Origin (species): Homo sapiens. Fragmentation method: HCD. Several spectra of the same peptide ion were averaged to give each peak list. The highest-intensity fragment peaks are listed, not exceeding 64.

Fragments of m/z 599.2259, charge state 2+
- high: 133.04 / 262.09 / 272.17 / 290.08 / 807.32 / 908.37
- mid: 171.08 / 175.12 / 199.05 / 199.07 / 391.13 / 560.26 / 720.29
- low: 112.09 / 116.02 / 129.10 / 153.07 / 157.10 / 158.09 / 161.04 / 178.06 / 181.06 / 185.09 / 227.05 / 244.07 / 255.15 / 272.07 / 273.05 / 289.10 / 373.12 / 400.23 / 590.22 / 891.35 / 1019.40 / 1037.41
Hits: {"C(cam)ETSC(cam)C(cam)QPR": "very strong"}
PTMs: carbamidomethylation on C1, carbamidomethylation on C5 and carbamidomethylation on C6
Elemental formula: C43H72N16O18S3
Cleavages seen: 8 of 8
Protein match: Keratin-associated protein 1-5 (KRTAP1-5, Q9BYS1)
Position in protein: 30-38
Order not fixed by the main ion series: none
Annotated peaks:
mz,ion
175.12,y1
272.17,y2
400.23,y3
560.26,y4
720.29,y5
807.32,y6
908.37,y7
1037.41,y8
290.08,b2
391.13,b3
158.09,y1-NH3
255.15,y2-NH3
1019.40,y8-H2O
272.07,b2-H2O
373.12,b3-H2O
133.04,a1
262.09,a2
590.22,prec-H2O^2
289.10,C(cam)Q internal
112.09,Imm-R-NH3